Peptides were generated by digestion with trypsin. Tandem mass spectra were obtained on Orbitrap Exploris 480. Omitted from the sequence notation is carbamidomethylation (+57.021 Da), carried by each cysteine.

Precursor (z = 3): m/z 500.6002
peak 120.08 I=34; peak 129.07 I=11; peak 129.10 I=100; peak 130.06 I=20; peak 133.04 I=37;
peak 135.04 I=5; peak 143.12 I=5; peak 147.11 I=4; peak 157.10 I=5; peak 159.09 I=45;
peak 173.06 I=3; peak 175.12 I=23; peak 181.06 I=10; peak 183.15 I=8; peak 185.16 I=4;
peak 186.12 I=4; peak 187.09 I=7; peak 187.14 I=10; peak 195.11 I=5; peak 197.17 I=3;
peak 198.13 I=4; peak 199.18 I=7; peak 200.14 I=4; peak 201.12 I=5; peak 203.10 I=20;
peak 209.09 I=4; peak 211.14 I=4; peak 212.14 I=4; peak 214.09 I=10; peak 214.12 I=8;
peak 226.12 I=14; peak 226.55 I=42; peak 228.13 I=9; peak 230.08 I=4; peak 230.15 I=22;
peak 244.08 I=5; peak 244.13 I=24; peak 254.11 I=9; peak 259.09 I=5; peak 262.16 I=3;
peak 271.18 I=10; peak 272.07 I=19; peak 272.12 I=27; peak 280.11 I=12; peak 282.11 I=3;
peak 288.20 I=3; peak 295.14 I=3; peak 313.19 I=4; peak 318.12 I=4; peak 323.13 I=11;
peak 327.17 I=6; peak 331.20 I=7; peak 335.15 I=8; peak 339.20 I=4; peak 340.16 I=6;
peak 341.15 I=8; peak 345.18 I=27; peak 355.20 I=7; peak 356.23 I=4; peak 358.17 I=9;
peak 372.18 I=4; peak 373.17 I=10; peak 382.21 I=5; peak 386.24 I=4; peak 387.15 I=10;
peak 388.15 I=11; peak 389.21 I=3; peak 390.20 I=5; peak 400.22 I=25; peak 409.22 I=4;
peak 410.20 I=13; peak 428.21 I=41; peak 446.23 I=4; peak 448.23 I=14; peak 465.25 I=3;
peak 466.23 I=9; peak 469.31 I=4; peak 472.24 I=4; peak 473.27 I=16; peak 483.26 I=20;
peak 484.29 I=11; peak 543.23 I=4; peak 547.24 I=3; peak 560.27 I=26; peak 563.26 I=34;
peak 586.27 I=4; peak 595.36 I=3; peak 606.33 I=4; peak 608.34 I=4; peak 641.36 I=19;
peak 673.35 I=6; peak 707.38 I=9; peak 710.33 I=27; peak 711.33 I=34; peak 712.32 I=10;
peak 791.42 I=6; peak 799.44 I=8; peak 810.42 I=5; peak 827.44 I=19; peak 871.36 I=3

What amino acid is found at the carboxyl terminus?
The residue is serine (S).

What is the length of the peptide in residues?
13 residues in total.

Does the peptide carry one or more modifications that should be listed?
None to report.

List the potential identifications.
KINIGDWINDKPS
Confidence: near certain, 99%

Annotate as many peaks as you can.
203.10 → y2
331.20 → y3
446.23 → y4
560.27 → y5
673.35 → y6
356.23 → b3
469.31 → b4
641.36 → b6
827.44 → b7
313.19 → y3-H2O
157.10 → y3-H2O(2+)
428.21 → y4-H2O
543.23 → y5-NH3
272.12 → y5-NH3(2+)
339.20 → b3-NH3
810.42 → b7-NH3
799.44 → a7
358.17 → int. NDK
159.09 → immonium W

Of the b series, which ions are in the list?
b3, b4, b6 and b7.